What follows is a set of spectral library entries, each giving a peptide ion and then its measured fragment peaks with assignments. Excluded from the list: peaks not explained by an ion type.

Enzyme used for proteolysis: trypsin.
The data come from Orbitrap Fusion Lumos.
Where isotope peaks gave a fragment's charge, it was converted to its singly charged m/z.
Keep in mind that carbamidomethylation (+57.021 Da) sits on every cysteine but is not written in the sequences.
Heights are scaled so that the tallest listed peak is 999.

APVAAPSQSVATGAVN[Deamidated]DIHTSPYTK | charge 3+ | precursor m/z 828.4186
129.103 ... 15 (y1-18)
141.102 ... 74 (a2)
169.097 ... 104 (b2)
169.133 ... 26 (PV-28 internal)
197.128 ... 61 (PV internal)
229.118 ... 15 (DI internal)
250.154 ... 13 (b3-18)
268.165 ... 146 (b3)
295.140 ... 37 (PSQ-18 internal)
313.150 ... 30 (PSQ internal)
339.202 ... 266 (b4)
382.244 ... 118 (a5)
400.182 ... 17 (PSQS internal)
410.239 ... 225 (b5)
570.288 ... 19 (PSQSVA internal)
588.779 ... 38 (y10^2)
722.383 ... 13 (b8)
788.387 ... 28 (y15^2)
809.417 ... 25 (b9)
881.439 ... 14 (y17^2)
908.485 ... 15 (b10)
1061.526 ... 94 (y9)
1064.521 ... 15 (y21-17^2)
1176.552 ... 538 (y10)
1208.618 ... 22 (b14)
1275.618 ... 217 (y11)
1346.660 ... 50 (y12)
1403.672 ... 164 (y13)
1504.726 ... 149 (y14)
1575.762 ... 232 (y15)
1674.843 ... 16 (y16)
2055.999 ... 176 (b22-17)
2074.006 ... 999 (y20)
2145.047 ... 291 (y21)
2216.077 ... 154 (y22)
2412.198 ... 67 (y24)
Chance of being right: 99%